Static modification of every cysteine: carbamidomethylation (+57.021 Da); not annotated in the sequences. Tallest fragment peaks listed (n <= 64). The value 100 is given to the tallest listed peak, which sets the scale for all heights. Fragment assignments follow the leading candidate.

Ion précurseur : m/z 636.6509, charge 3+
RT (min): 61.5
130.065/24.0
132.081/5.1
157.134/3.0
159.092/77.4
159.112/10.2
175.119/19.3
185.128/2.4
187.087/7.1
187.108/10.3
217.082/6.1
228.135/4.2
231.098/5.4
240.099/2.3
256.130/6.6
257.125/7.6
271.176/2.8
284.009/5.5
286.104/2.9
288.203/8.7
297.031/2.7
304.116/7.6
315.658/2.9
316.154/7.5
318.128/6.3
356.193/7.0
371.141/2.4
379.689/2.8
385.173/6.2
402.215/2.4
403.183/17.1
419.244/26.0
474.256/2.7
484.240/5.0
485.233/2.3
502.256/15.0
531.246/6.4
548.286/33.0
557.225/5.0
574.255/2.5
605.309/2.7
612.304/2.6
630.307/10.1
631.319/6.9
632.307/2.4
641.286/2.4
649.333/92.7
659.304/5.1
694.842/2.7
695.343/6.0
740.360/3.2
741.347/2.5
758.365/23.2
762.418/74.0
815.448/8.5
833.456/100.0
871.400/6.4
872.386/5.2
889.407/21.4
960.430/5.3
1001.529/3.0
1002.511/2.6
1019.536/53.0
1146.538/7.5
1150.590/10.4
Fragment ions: {"175.119": "y1", "288.203": "y2", "419.244": "y3", "548.286": "y4", "649.333": "y5", "762.418": "y6", "833.456": "y7", "1019.536": "y8", "187.108": "b2", "403.183": "b4", "502.256": "b5", "630.307": "b6", "758.365": "b7", "889.407": "b8", "271.176": "y2-NH3", "402.215": "y3-NH3", "631.319": "y5-H2O", "632.307": "y5-NH3", "815.448": "y7-H2O", "1001.529": "y8-H2O", "1002.511": "y8-NH3", "694.842": "y11-H2O++", "695.343": "y11-NH3++", "256.130": "b3-H2O", "385.173": "b4-H2O", "484.240": "b5-H2O", "612.304": "b6-H2O", "740.360": "b7-H2O", "741.347": "b7-NH3", "871.400": "b8-H2O", "872.386": "b8-NH3", "159.112": "a2", "474.256": "a5", "157.134": "internal AL-CO", "185.128": "internal AL", "217.082": "internal SE", "228.135": "internal VQ", "231.098": "internal TE", "257.125": "internal QQ", "286.104": "internal SSE-H2O", "304.116": "internal SSE", "318.128": "internal MW", "356.193": "internal VQQ", "485.233": "internal EVQQ", "159.092": "Imm-W"}
Leading candidate: VSSEVQQMWALTEMIR
Estimated probability: 0.99
Error: +1.4 ppm | Share of listed intensity explained: 87% | Backbone bonds with an ion: 13 of 15 | Source protein: Nicolin-1 (NICN1, Q9BSH3) | Position in protein: 173-188

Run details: The sample analysed here came from Homo sapiens. The proteins had been digested by trypsin. Frag. method: HCD.